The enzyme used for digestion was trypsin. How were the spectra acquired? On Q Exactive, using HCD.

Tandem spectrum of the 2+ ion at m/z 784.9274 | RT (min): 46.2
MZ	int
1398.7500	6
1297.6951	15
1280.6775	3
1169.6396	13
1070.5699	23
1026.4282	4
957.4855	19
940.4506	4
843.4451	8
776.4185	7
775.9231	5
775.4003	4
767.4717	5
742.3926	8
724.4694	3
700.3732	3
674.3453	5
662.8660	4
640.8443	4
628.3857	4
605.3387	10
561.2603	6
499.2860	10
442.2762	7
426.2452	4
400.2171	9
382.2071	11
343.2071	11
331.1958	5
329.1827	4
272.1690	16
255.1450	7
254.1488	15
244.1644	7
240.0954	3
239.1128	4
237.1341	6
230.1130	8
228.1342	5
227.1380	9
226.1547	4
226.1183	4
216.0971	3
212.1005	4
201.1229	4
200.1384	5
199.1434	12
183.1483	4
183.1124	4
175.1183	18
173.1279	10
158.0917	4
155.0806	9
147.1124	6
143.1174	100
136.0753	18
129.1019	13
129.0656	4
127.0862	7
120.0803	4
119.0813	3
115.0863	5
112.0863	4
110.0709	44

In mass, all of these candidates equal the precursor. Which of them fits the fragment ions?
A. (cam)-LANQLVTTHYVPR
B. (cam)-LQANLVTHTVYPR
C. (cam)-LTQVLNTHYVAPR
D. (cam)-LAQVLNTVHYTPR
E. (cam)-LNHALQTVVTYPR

Answer: C
Ion types: b and y; matched: 4 for A, 4 for B, 14 for C, 4 for D and 4 for E.

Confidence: probable, 90%
Assignments:
110.0709 → immonium H
112.0863 → immonium R-NH3
136.0753 → immonium Y
143.1174 → a1
158.0917 → y1-NH3
175.1183 → y1
200.1384 → internal-QV-CO
212.1005 → internal-TQ-H2O
216.0971 → internal-NT
228.1342 → internal-QV
230.1130 → internal-TQ
239.1128 → internal-TH
244.1644 → a2
254.1488 → b2-H2O
255.1450 → y2-NH3
272.1690 → y2
329.1827 → internal-TQV
343.2071 → y3
382.2071 → b3-H2O
400.2171 → b3
442.2762 → y4
499.2860 → b4
605.3387 → y5
742.3926 → y6
775.9231 → parent-H2O++
776.4185 → parent-NH3++
843.4451 → y7
957.4855 → y8
1070.5699 → y9
1169.6396 → y10
1297.6951 → b11
1398.7500 → y12